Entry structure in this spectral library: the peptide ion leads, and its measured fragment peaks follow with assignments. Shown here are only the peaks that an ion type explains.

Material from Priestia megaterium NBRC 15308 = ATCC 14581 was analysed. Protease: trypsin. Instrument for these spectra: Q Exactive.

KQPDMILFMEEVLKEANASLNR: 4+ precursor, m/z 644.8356
1115.615: 0.37 "y10"
1098.582: 0.08 "y10-NH3"
1002.531: 0.60 "y9"
973.513: 0.14 "b8"
874.437: 1.00 "y8"
857.413: 0.16 "y8-NH3"
856.428: 0.14 "y8-H2O"
826.445: 0.21 "b7"
802.409: 0.08 "y14++"
745.394: 0.44 "y7"
728.379: 0.16 "y7-NH3"
713.362: 0.48 "b6"
696.341: 0.16 "b6-NH3"
674.359: 0.38 "y6"
607.851: 0.12 "y11++"
600.276: 0.16 "b5"
583.250: 0.07 "b5-NH3"
560.316: 0.31 "y5"
501.769: 0.11 "y9++"
489.275: 0.45 "y4"
472.189: 0.08 "int QPDM"
457.212: 0.29 "int PDMI"
402.245: 0.11 "y3"
390.132: 0.13 "int MEE"
358.160: 0.10 "int EEV"
344.126: 0.31 "int PDM"
340.148: 0.14 "int EEV-H2O"
289.161: 0.09 "y2"
272.135: 0.07 "y2-NH3"
261.090: 0.20 "int ME"
259.091: 0.16 "int EE"
257.160: 0.10 "b2"
242.186: 0.19 "int LK"
240.133: 0.10 "b2-NH3"
239.149: 0.10 "b2-H2O"
233.096: 0.08 "int ME-CO"
229.118: 0.09 "int EV"
213.087: 0.27 "int PD"
201.123: 0.11 "int SL"
185.091: 0.06 "int PD-CO"
Posterior probability: 99%

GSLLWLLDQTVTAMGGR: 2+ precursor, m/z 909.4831
1447.733: 0.26 "y13"
1261.657: 0.75 "y12"
1148.572: 1.00 "y11"
1035.488: 0.71 "y10"
1018.466: 0.11 "y10-NH3"
920.462: 1.00 "y9"
903.441: 0.14 "y9-NH3"
902.444: 0.11 "y9-H2O"
792.407: 0.25 "y8"
691.354: 0.36 "y7"
670.389: 0.09 "b6"
652.389: 0.12 "b6-H2O"
592.287: 0.61 "y6"
557.309: 0.16 "b5"
539.296: 0.15 "b5-H2O"
491.236: 0.17 "y5"
420.203: 0.33 "y4"
413.253: 0.18 "int LLW"
403.173: 0.05 "y4-NH3"
371.228: 0.18 "b4"
353.219: 0.17 "b4-H2O"
343.233: 0.12 "a4"
300.170: 0.44 "int LW"
289.163: 0.30 "y3"
272.175: 0.21 "int LW-CO"
258.144: 0.34 "b3"
240.134: 0.79 "b3-H2O"
227.175: 0.06 "int LL"
201.123: 0.08 "int SL"
199.180: 0.15 "int LL-CO"
183.113: 0.09 "int SL-H2O"
175.119: 0.22 "y1"
159.092: 0.37 "imm W"
158.092: 0.12 "y1-NH3"
Posterior probability: 99%